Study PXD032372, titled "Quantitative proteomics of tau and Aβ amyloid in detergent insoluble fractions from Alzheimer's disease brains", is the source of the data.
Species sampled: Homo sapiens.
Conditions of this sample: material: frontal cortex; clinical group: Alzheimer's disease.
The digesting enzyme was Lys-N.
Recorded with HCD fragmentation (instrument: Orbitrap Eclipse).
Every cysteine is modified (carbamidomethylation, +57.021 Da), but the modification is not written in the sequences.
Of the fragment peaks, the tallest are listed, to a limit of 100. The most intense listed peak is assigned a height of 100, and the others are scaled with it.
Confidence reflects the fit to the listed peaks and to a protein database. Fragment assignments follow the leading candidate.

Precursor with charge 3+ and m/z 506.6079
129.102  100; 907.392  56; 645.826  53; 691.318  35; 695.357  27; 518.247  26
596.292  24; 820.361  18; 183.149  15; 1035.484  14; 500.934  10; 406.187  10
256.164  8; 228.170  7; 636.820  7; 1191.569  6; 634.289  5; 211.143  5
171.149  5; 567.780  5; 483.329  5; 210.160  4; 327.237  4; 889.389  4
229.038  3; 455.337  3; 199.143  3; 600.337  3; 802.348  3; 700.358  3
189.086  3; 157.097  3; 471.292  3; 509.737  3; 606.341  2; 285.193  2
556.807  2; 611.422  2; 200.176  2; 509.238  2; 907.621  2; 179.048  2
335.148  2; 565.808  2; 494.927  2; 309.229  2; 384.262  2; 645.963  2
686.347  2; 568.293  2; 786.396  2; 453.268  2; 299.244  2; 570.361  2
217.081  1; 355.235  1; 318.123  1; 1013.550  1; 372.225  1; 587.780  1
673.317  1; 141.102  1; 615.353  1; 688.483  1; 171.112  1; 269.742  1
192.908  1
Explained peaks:
179.048,y1
335.148,y2
406.187,y3
691.318,y6
820.361,y7
907.392,y8
1035.484,y9
518.247,y9^2+
567.780,y10^2+
1191.569,y11
596.292,y11^2+
645.826,y12^2+
695.357,y13^2+
228.170,b2
327.237,b3
384.262,b4
483.329,b5
611.422,b6
318.123,y2-NH3
802.348,y7-H2O
889.389,y8-H2O
509.238,y9-H2O^2+
509.737,y9-NH3^2+
587.780,y11-NH3^2+
636.820,y12-H2O^2+
210.160,b2-H2O
211.143,b2-NH3
309.229,b3-H2O
200.176,a2
299.244,a3
500.934,prec-NH3^3+
129.102,internal-VG-CO
157.097,internal-VG
171.112,internal-VA
171.149,internal-VV-CO
189.086,internal-SE-CO
199.143,internal-VV
217.081,internal-SE
256.164,internal-VVG
285.193,internal-GVK
355.235,internal-VVGV
372.225,internal-GVKS
Call: KVVGVKSEGEVARC (very high)
Elemental formula: C63H112N20O21S | Monoisotopic mass: 1516.8032 Da | Explained intensity: 88% | Bonds covered: 11 of 13 | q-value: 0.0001 | Taxon: Homo sapiens | Order not shown by the fragments: G9-V11